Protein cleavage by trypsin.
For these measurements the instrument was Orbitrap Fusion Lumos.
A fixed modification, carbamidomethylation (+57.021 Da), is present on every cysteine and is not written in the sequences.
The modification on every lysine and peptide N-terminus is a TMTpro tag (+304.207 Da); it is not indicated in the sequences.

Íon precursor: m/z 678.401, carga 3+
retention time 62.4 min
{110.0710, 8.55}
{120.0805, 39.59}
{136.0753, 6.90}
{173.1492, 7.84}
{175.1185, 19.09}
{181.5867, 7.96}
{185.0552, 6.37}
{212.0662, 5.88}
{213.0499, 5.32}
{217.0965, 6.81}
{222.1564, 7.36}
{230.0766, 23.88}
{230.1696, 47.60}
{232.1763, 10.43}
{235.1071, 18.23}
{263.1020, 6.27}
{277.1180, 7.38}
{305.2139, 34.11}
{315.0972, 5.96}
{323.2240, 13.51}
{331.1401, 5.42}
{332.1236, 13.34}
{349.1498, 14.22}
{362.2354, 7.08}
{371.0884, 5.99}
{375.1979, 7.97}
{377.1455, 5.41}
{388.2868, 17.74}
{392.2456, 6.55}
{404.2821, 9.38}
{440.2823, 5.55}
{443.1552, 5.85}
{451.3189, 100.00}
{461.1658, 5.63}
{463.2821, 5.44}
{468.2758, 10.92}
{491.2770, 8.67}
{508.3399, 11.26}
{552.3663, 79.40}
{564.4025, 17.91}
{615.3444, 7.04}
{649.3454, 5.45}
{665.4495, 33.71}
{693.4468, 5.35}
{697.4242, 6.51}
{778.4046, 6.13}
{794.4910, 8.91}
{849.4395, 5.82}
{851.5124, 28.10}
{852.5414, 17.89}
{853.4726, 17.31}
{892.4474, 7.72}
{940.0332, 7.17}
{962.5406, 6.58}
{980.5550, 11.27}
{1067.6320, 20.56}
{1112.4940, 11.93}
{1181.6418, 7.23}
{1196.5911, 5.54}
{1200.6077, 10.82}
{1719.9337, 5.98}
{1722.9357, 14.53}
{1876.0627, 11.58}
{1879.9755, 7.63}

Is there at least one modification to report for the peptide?
No, nothing to report.

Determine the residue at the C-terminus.
Residue: lysine (K).

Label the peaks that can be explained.
451.3189 = y1, 564.4025 = y2, 693.4468 = y3, 853.4726 = y4, 1181.6418 = y7, 852.5414 = b2, 1067.6320 = b4, 305.2139 = tag ion

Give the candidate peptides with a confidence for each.
KDSQICELK [firm]

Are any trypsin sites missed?
Yes; the enzyme missed 1, after K1.